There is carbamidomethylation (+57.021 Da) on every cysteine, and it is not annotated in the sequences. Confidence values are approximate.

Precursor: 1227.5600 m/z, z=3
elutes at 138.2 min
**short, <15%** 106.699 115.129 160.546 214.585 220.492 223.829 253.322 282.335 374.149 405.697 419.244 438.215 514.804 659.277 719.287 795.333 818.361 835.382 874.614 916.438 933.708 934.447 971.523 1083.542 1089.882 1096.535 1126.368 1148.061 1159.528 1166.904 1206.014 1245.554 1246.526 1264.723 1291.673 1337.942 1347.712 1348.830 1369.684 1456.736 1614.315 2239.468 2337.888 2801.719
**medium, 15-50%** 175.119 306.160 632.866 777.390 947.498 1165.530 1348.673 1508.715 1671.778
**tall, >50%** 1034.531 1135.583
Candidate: QLSYDEVVNQSSPSNCTVYCGGVTSGLTEQLMR with an M+1 precursor
Reliability: 70%
Alternatives: QLSYDEVVNQ(deam)SSPSNCTVYCGGVTSGLTEQLMR (prob. 10%); QLSYDEVVN(deam)QSSPSNCTVYCGGVTSGLTEQLMR (prob. 10%)
Species: Homo sapiens
Neutral mass: 3679.658 Da (M+1 peak)
Explained peaks under the best match: 175.12 is y1; 306.16 is y2; 374.15 is CGGV internal; 419.24 is y3; 659.28 is PSNCTV internal; 719.29 is b6-17; 777.39 is y6; 818.36 is b7-17; 835.38 is b7; 916.44 is b8-18; 934.45 is b8; 947.50 is y8; 1034.53 is y9; 1135.58 is y10; 1159.53 is b10-17; 1165.53 is y21^2+; 1245.55 is b11-18; 1291.67 is y12; 1348.67 is y13; 1508.72 is y14; 1671.78 is y15

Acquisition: Derived from Homo sapiens. Sample details: strain: K562; material: cytoplasmic fraction; extract: total protein; method: nanoLC-MS/MS Q Exactive Plus, data-dependent. Enzymatic digestion was performed using trypsin. Fragmentation type: HCD.